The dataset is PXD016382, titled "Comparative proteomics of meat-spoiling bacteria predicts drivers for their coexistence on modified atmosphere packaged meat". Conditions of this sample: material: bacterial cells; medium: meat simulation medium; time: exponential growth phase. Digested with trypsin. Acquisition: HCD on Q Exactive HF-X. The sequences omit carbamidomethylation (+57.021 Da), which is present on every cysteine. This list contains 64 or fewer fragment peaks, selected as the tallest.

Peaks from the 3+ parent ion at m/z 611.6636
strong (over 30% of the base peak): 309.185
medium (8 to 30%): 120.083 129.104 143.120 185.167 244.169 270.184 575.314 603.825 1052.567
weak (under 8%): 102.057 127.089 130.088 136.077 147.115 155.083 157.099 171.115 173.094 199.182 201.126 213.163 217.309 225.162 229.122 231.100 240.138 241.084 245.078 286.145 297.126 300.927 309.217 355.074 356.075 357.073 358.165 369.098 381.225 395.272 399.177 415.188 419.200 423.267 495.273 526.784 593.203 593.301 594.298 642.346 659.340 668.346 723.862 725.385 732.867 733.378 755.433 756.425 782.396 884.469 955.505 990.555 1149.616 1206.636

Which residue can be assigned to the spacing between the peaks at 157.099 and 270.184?
Spacing 113.085 -> leucine or isoleucine (L/I), residue mass 113.084.

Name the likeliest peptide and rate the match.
{"GVIVEEGPPAEIFNHPK": "99%"}

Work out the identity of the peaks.
147.115: y1, 244.169: y2, 381.225: y3, 495.273: y4, 642.346: y5, 755.433: y6, 884.469: y7, 955.505: y8, 1052.567: y9, 526.784: y9²⁺, 1149.616: y10, 575.314: y10²⁺, 1206.636: y11, 603.825: y11²⁺, 668.346: y12²⁺, 732.867: y13²⁺, 782.396: y14²⁺, 157.099: b2, 270.184: b3, 130.088: y1-NH3, 659.340: y12-H2O²⁺, 723.862: y13-H2O²⁺, 129.104: a2, 127.089: internal GP-CO, 155.083: internal GP, 185.167: internal VI-CO, 201.126: internal VE-CO, 213.163: internal VI, 229.122: internal VE, 358.165: internal VEE, 415.188: internal VEEG, 102.057: imm. E, 120.083: imm. F

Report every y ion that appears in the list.
y1, y2, y3, y4, y5, y6, y7, y8, y9, y10, y11, y12, y13 and y14.

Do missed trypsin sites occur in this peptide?
No site was missed.

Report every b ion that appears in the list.
b2 and b3.

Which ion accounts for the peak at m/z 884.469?
What appears at m/z 884.469 is y7, namely the last 7 residues (EIFNHPK), charge 1+.